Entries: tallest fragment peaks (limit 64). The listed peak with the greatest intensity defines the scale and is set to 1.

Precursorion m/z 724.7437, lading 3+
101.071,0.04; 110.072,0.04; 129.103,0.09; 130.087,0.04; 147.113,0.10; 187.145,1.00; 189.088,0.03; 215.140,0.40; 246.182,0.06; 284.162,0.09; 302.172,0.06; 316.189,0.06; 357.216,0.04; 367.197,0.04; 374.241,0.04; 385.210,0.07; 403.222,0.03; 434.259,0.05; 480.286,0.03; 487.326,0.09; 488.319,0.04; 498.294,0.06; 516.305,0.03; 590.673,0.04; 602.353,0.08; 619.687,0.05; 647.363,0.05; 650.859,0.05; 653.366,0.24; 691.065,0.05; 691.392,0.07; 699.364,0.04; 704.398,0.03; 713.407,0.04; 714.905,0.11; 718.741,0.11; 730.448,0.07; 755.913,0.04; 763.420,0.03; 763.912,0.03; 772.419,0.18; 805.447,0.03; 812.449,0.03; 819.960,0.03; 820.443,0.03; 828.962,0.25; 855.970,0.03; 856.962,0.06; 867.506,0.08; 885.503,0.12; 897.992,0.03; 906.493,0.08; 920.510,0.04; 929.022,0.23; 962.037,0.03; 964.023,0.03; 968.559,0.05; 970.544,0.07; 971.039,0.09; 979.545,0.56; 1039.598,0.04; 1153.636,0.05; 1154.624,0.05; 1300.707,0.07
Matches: {"TLTSLIDKFNATHKDIQVK": 0.99}
Monoisotopic mass: 2171.1950 Da
Explained intensity: 87%
Bonds covered: 17 of 18
From protein: Bacterial extracellular solute-binding protein (DEACI_1310, A0A8S0XVX2)
Residues whose order the peaks leave open: T1-L2
Peak annotations: 101.071 = imm(Q), 110.072 = imm(H), 129.103 = y1-H2O, 130.087 = y1-NH3, 147.113 = y1, 187.145 = a2, 189.088 = internal TS, 215.140 = b2, 246.182 = y2, 284.162 = internal LTS-H2O, 302.172 = internal LTS, 316.189 = b3, 357.216 = y3-NH3, 374.241 = y3, 385.210 = b4-H2O, 403.222 = b4, 434.259 = y7²⁺, 487.326 = y4, 498.294 = b5-H2O, 516.305 = b5, 602.353 = y5, 619.687 = y16³⁺, 650.859 = y11²⁺, 653.366 = b12²⁺, 714.905 = y12²⁺, 718.741 = prec-H2O³⁺, 730.448 = y6, 763.420 = y13-H2O²⁺, 763.912 = y13-NH3²⁺, 772.419 = y13²⁺, 819.960 = y14-H2O²⁺, 820.443 = y14-NH3²⁺, 828.962 = y14²⁺, 867.506 = y7, 885.503 = y15²⁺, 920.510 = y16-NH3²⁺, 929.022 = y16²⁺, 964.023 = b17²⁺, 968.559 = y8, 970.544 = y17-H2O²⁺, 971.039 = y17-NH3²⁺, 979.545 = y17²⁺, 1039.598 = y9, 1153.636 = y10, 1300.707 = y11

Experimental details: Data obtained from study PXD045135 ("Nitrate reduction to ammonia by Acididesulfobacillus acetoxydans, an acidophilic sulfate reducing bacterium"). Species of origin: Acididesulfobacillus acetoxydans. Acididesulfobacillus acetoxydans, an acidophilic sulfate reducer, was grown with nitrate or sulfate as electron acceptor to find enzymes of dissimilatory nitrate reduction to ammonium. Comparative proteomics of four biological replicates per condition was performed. The protease here was trypsin. The measurements used Orbitrap Exploris 480 as the mass spectrometer and HCD for fragmentation.